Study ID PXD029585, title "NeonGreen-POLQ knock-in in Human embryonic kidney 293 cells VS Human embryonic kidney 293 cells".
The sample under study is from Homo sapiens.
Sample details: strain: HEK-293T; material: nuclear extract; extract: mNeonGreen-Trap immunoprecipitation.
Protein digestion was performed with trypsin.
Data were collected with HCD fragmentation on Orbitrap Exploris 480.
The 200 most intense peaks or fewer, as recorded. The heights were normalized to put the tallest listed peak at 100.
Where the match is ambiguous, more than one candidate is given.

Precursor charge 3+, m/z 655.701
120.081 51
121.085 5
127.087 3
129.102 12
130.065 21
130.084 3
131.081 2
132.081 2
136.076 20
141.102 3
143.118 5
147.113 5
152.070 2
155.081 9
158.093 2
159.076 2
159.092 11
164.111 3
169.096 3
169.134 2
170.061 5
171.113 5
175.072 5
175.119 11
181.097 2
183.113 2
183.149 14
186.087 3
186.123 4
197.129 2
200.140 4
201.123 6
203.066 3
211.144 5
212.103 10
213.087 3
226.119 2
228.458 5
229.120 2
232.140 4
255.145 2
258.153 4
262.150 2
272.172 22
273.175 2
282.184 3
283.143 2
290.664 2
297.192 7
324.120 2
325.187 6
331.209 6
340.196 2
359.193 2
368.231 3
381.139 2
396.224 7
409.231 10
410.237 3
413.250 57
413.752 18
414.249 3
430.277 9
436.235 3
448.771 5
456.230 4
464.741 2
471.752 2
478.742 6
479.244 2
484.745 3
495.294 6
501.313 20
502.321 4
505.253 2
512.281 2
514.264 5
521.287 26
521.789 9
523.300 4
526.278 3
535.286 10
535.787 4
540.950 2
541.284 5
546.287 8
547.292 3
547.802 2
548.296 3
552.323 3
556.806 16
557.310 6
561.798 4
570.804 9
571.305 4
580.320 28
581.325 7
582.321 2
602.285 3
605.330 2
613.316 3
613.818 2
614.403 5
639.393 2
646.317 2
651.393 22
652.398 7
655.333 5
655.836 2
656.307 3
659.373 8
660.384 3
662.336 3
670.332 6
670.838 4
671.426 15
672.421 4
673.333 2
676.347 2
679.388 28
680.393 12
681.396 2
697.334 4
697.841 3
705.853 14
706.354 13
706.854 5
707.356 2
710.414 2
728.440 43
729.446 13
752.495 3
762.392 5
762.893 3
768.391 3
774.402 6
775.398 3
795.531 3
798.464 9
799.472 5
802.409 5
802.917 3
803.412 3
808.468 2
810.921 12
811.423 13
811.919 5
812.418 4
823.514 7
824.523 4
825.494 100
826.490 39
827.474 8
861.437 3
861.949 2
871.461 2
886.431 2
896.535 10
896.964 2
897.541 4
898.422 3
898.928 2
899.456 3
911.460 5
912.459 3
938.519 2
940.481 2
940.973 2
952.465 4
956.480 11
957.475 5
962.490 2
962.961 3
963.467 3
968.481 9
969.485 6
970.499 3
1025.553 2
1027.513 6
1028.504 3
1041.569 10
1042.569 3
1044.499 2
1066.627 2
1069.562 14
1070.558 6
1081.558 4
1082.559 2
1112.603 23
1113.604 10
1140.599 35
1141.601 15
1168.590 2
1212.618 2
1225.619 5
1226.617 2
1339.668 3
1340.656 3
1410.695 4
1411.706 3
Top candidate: DSDKRPSLGLAPGGLAVVGR
Estimated probability: 99%
Competing matches: n/a
Chemical formula: C84H145N27O27; Monoisotopic mass: 1964.0803 Da; Explained intensity: 42%; Bond coverage: 14 of 19; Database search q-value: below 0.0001; From protein: Protein Wiz (WIZ, O95785); Species: Homo sapiens
Peak identities:
y1-17: 158.093
a2: 175.072
y1: 175.119
b2: 203.066
int. PGG: 212.103
int. APG: 226.119
y2: 232.140
int. LAP: 282.184
int. PGGL: 325.187
y3: 331.209
int. PGGLA: 396.224
y9^2: 413.250
y9^2+i: 413.752
y9^2+2i: 414.249
y4: 430.277
y10^2: 448.771
b9^2: 478.742
b9^2+i: 479.244
int. PGGLAV: 495.294
y5: 501.313
y5+i: 502.321
b10-18^2: 526.278
b10^2: 535.286
b10^2+i: 535.787
b11-18^2: 561.798
b11^2: 570.804
b11^2+i: 571.305
b5: 602.285
y6: 614.403
y7: 671.426
b14^2: 676.347
y8: 728.440
y8+i: 729.446
y9-17: 808.468
y9: 825.494
y9+i: 826.490
a8: 871.461
y10: 896.535
y10+i: 897.541
b8: 899.456
b9: 956.480
b9+i: 957.475
a10: 1041.569
a10+i: 1042.569
y12: 1066.627
b10: 1069.562
b10+i: 1070.558
a11: 1112.603
a11+i: 1113.604
b11: 1140.599
b11+i: 1141.601